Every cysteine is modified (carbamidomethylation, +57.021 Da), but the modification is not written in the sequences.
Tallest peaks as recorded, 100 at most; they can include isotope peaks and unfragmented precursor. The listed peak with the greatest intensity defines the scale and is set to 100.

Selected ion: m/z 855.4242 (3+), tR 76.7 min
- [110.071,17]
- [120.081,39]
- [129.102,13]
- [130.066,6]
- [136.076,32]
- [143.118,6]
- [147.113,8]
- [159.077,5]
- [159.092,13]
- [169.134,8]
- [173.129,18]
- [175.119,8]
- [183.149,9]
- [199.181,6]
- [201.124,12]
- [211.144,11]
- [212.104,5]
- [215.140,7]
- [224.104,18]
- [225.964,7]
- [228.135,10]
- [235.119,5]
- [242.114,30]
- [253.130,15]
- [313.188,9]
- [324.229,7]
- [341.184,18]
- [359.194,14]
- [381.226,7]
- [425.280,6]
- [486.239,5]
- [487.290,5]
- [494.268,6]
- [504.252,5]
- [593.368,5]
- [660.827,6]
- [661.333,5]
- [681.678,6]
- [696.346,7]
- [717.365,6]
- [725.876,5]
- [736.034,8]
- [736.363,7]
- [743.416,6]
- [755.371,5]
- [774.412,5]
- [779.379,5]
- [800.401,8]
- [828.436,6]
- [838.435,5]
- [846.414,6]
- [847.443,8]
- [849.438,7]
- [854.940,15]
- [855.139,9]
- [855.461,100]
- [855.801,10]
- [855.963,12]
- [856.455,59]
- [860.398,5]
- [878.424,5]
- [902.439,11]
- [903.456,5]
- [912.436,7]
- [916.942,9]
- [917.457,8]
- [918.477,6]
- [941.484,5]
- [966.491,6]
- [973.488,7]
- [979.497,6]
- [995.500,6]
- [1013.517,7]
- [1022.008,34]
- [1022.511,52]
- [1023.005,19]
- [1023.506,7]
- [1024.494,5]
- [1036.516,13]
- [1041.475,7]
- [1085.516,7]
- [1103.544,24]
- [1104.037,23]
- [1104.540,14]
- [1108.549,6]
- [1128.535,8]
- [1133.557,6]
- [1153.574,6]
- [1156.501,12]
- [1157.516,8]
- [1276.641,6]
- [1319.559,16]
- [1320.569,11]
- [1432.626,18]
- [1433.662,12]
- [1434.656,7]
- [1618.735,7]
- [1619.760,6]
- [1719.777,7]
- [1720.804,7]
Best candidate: GTTVYPLLTSVLYDESEWEKPH (99%)
PTMs: none | Molecular formula: C118H174N26O38 | Cleavages seen: 15 of 21 | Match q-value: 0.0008 | Neutral mass: 2563.251 Da
Marked peaks:
- 110.07: immonium H
- 136.08: immonium Y
- 159.08: b2
- 159.09: immonium W
- 235.12: y2-H2O
- 242.11: b3-H2O
- 253.13: y2
- 324.23: int. PLL
- 341.18: b4-H2O
- 359.19: b4
- 381.23: y3
- 425.28: int. PLLT
- 487.29: int. YPLL
- 504.25: b5-H2O
- 696.35: y5
- 849.44: prec-H2O 3+
- 860.40: y14 2+
- 912.44: y7
- 916.94: y15 2+
- 973.49: y16 2+
- 1022.01: y17 2+
- 1022.51: y17 2+ iso1
- 1023.01: y17 2+ iso2
- 1023.51: y17 2+ iso3
- 1041.48: y8
- 1103.54: y18 2+
- 1104.04: y18 2+ iso1
- 1104.54: y18 2+ iso2
- 1156.50: y9
- 1319.56: y10
- 1320.57: y10 iso1
- 1432.63: y11
- 1618.74: y13
- 1719.78: y14

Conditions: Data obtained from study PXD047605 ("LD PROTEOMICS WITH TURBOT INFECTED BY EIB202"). This one is from Scophthalmus maximus. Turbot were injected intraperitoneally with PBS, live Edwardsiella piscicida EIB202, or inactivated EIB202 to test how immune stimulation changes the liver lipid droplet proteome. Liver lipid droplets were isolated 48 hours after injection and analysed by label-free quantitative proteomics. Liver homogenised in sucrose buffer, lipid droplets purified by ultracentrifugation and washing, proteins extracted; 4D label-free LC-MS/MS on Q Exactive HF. Conditions of this sample: material: liver lipid droplets; time: 48 hours post-injection; treatment: PBS injection (control). Enzymatic digestion was performed using trypsin. Spectra were acquired by HCD fragmentation; the instrument was Q Exactive HF.